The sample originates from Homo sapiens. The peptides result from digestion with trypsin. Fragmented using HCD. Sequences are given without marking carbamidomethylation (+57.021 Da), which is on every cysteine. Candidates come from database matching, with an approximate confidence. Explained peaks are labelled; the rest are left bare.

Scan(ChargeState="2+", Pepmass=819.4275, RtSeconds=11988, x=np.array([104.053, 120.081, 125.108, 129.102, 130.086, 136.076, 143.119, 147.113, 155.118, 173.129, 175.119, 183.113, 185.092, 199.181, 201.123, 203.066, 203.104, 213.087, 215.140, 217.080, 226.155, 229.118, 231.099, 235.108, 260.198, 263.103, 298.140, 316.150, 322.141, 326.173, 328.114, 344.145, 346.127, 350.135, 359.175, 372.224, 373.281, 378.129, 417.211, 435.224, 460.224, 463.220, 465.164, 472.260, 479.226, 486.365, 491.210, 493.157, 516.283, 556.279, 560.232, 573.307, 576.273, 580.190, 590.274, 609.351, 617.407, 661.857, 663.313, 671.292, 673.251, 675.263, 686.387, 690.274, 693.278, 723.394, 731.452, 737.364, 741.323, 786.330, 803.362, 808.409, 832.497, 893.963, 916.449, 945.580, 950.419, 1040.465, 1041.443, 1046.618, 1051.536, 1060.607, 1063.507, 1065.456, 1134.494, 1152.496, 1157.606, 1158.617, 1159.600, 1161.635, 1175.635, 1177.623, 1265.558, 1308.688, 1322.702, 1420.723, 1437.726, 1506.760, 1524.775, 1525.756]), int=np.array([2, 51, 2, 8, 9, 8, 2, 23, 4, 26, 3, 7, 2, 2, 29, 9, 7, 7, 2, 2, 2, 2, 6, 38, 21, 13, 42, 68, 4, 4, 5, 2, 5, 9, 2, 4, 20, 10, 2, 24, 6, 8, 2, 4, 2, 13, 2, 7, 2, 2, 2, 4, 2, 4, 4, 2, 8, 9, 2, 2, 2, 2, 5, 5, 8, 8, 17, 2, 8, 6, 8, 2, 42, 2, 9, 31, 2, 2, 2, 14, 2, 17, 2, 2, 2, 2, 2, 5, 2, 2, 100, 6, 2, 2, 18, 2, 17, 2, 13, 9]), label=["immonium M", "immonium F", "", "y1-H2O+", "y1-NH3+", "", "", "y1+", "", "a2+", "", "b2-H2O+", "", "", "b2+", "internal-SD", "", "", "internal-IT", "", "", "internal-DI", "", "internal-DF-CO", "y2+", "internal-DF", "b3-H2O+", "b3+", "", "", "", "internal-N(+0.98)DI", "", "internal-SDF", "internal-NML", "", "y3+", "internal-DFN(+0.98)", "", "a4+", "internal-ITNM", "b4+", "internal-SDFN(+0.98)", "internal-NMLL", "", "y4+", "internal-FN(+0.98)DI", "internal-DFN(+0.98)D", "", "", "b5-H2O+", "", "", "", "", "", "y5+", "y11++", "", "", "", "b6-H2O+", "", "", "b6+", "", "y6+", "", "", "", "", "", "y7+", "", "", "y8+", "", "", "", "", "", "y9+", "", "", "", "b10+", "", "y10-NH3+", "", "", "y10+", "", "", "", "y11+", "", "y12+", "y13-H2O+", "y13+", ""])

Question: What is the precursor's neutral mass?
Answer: 1636.840 Da. Working: subtract the proton mass 1.00728 from the m/z, then multiply by 2.

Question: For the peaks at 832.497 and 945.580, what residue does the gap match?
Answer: Gap of 113.083 observed, consistent with residue mass 113.084 for leucine or isoleucine (L/I).

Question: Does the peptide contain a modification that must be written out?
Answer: Yes, it has deamidation on N5.

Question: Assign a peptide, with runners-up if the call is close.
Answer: LSDFN(+0.98)DITNMLLLK
Confidence: 0.99

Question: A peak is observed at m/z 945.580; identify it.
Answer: The peak at m/z 945.580 comes from y8+, that is, the last 8 residues (ITNMLLLK), charge 1+.